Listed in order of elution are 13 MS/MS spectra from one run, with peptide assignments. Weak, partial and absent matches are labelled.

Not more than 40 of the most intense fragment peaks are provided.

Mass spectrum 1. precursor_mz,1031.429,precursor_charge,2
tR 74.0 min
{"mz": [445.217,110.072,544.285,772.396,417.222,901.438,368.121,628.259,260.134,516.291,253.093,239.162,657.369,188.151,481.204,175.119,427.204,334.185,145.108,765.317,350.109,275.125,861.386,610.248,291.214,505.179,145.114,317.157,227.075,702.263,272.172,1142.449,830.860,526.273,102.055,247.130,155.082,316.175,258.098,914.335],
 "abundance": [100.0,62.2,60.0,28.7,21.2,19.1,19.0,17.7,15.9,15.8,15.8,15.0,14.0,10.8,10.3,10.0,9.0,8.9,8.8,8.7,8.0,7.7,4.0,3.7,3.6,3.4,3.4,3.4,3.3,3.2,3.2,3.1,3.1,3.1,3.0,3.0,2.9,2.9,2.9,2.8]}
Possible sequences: unidentified

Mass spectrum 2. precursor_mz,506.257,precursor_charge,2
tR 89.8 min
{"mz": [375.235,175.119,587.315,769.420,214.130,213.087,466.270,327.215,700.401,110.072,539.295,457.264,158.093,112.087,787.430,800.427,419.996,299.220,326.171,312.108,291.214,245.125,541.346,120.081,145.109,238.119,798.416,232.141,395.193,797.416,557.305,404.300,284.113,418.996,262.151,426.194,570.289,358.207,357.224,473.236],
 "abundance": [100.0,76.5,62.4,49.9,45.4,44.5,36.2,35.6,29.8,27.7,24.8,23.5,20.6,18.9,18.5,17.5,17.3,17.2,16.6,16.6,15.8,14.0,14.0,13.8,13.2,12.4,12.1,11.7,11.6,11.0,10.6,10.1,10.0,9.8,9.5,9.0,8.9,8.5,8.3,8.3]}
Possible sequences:
1. (+144.10)-S(+79.97)LPDLSR, 80%
2. (+144.10)-S(+79.97)LPDISR, 5%
These differ only by I and L, which have the same mass.
Interpreted peaks (top candidate):
175.119 y1 +R
262.151 y2 +S
375.235 y3 +L
587.315 y5 +PD
700.401 y6 +L
312.108 b1 +(+144.10)-S(+79.97)
158.093 y1-NH3
245.125 y2-NH3
357.224 y3-H2O
358.207 y3-NH3
473.236 y4-NH3
570.289 y5-NH3
327.215 b2-H3PO4
539.295 b4-H3PO4
284.113 a1
457.264 prec-H3PO4++
213.087 internal PD
326.171 internal LPD
112.087 immonium R-NH3
145.109 cleaved tag

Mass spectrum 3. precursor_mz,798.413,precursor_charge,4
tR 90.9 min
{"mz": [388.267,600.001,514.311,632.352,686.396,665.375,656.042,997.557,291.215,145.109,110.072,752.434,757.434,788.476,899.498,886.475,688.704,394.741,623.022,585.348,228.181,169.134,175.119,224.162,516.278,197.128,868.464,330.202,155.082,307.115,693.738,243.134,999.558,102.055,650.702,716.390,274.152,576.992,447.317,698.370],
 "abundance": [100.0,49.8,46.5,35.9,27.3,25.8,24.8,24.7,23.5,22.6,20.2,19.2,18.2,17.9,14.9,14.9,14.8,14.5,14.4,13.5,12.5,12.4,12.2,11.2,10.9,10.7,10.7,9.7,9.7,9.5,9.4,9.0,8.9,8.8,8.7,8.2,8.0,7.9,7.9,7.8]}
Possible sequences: unidentified

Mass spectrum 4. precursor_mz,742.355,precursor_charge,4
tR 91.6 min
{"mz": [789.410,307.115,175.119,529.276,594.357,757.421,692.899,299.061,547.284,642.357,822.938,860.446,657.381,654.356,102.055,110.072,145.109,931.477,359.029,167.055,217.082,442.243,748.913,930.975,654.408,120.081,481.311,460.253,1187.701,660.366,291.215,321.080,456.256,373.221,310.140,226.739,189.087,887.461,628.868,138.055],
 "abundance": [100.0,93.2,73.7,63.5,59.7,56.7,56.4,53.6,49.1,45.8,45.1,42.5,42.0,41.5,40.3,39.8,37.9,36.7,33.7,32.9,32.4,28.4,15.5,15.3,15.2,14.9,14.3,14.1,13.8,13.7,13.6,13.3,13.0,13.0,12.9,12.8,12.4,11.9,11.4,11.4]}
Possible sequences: unassigned

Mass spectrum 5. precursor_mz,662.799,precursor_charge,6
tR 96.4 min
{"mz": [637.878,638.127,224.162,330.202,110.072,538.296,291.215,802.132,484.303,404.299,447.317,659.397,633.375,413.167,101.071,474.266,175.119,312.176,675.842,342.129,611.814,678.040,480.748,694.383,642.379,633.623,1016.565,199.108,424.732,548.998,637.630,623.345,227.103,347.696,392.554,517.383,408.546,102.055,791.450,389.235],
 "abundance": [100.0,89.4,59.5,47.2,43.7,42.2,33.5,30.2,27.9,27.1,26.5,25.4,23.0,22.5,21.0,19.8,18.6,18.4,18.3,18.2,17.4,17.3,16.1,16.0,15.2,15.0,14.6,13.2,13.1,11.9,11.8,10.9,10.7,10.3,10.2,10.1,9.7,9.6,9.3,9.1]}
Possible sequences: no peptide assigned

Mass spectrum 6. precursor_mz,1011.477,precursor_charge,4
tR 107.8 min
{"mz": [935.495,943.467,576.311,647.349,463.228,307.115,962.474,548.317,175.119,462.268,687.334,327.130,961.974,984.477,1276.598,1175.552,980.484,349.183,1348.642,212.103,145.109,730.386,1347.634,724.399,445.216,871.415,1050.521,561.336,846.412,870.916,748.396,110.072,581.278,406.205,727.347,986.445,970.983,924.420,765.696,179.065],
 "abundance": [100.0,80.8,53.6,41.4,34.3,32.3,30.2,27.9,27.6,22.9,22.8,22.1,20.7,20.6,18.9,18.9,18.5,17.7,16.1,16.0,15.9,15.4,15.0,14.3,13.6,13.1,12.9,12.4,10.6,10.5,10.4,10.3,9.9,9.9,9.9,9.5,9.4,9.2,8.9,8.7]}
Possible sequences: no confident match
Some peaks fit a peptide that may have been co-isolated: (+144.10)-HGGYQPSDEHK(+144.10)TDLNPDNLQGGDDLDPNYVLSSR, charge 4, m/z 1011.23; its peaks: y1 175.119, y3 349.183, y4 462.268, y5 561.336, b5 687.334, y6 724.399, b7 871.415, y8 935.495, b8 986.445, y9 1050.521

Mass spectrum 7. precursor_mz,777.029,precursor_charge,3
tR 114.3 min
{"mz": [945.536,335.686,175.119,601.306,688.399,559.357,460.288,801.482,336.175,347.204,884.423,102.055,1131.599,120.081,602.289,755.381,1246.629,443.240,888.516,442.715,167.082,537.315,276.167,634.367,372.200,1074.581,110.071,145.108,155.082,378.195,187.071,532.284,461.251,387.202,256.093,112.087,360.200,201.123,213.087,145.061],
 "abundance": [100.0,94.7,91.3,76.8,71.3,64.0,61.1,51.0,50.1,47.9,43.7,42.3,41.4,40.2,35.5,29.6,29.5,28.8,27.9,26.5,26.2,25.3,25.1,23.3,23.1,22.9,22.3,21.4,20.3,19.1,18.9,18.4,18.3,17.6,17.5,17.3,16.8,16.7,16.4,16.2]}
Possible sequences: unidentified

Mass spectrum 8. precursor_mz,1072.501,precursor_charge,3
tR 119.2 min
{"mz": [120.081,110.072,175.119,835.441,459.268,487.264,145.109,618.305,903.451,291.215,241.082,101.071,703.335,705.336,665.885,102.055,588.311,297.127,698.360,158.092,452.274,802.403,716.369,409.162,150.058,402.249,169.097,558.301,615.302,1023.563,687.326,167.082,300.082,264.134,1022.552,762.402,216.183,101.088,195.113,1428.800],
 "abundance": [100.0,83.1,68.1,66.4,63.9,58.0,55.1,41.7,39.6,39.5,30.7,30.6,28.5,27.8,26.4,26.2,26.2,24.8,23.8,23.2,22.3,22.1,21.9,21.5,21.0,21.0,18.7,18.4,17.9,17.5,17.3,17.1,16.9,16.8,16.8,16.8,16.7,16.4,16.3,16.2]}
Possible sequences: unidentified

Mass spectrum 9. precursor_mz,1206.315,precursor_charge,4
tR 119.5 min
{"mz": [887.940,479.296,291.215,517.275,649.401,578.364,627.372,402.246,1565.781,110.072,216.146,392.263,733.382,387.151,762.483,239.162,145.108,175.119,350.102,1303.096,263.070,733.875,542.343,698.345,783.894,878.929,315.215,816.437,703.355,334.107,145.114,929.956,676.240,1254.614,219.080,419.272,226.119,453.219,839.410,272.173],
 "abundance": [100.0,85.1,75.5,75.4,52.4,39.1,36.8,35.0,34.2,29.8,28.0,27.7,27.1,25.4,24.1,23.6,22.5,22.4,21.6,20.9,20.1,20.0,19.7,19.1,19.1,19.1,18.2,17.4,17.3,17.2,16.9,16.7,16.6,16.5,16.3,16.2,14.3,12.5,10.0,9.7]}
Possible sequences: unidentified

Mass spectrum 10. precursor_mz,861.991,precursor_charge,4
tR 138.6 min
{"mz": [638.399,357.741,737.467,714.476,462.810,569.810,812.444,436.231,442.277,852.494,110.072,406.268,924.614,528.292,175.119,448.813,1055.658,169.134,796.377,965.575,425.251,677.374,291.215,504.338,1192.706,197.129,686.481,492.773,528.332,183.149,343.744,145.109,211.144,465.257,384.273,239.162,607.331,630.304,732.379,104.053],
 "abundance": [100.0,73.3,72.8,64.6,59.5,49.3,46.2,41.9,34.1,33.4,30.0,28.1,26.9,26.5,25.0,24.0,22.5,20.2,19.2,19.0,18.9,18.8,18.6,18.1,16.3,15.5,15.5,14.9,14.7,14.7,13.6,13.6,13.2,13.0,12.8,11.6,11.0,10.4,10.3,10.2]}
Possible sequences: unknown

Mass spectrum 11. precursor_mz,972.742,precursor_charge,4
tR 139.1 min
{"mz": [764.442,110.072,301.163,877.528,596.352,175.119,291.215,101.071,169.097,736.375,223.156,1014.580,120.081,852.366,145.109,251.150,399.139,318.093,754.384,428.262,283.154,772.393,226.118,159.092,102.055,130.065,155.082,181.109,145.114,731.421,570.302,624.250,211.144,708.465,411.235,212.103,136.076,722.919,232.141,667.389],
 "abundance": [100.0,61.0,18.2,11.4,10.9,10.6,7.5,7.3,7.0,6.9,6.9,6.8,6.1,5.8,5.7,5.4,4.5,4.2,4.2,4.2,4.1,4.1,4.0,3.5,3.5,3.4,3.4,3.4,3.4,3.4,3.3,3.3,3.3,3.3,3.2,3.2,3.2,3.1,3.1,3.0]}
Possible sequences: unidentified

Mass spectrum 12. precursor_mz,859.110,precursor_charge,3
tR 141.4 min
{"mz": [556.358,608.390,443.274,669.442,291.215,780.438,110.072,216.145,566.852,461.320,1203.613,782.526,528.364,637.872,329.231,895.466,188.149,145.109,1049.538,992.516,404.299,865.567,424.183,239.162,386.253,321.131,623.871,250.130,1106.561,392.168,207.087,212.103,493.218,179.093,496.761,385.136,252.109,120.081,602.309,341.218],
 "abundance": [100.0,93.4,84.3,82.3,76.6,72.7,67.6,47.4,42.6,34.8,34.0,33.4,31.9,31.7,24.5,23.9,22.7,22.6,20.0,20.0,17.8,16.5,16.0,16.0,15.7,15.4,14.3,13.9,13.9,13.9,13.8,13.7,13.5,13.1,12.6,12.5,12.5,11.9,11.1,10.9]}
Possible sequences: unassigned

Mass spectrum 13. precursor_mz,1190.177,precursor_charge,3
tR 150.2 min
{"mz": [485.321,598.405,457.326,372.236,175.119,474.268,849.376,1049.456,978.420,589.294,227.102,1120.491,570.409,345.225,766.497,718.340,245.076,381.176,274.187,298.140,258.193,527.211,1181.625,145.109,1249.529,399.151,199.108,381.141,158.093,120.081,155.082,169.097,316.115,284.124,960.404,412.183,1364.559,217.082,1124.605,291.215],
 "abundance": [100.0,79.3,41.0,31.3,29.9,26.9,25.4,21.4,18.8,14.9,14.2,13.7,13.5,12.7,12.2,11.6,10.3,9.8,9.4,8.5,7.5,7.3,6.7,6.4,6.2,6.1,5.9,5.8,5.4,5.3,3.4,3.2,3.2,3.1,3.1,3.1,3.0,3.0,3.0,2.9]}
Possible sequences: no reliable match

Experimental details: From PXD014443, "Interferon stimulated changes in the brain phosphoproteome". Material from Mus musculus was analysed. Sample details: material: primary astrocytes; extract: singly phosphorylated peptides; fraction: 2. Cleavage enzyme: trypsin. MS/MS acquired on Q Exactive.